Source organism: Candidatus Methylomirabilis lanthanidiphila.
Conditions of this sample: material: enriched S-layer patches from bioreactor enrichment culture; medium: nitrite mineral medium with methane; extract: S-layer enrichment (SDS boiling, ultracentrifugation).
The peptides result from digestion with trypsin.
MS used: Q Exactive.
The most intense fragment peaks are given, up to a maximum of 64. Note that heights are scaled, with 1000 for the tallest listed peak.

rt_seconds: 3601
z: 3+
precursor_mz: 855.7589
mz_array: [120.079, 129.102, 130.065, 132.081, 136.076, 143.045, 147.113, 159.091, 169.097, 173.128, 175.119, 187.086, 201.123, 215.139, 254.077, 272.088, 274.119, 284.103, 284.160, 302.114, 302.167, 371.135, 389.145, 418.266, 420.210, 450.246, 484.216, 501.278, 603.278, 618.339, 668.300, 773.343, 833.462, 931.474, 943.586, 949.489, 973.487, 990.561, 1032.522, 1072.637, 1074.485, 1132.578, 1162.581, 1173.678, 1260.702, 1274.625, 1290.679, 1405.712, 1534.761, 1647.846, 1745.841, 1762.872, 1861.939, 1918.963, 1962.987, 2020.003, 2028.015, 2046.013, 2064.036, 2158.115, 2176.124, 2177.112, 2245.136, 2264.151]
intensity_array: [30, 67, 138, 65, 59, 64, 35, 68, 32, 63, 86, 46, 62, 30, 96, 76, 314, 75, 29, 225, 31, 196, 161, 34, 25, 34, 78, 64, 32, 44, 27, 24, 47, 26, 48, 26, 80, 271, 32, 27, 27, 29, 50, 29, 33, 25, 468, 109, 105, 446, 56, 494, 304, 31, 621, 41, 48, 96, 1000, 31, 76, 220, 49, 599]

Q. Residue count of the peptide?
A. Peptide length = 22 residues.

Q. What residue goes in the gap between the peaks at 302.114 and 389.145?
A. Subtraction gives 87.031, which matches the residue mass of serine (S) (87.032).

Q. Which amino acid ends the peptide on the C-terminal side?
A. R, that is, arginine.

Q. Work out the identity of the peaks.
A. {"136.076": "imm. Y", "159.091": "imm. W", "173.128": "int. SL-CO", "175.119": "y1", "201.123": "int. SL", "215.139": "int. LT", "274.119": "a2", "284.103": "b2-H2O", "302.114": "b2", "371.135": "b3-H2O", "389.145": "b3", "484.216": "b4-H2O", "501.278": "y4", "603.278": "b5", "931.474": "y16++", "973.487": "y17-NH3++", "1032.522": "y18++", "1132.578": "y20++", "1405.712": "y12", "1534.761": "y13", "1647.846": "y14", "1745.841": "y15-NH3", "1762.872": "y15", "1861.939": "y16", "1962.987": "y17", "2046.013": "y18-H2O", "2064.036": "y18", "2177.112": "y19", "2264.151": "y20"}

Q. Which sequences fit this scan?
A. DWSLTTVDLEN[+0.9840]KGDAYVRPTQR (near certain)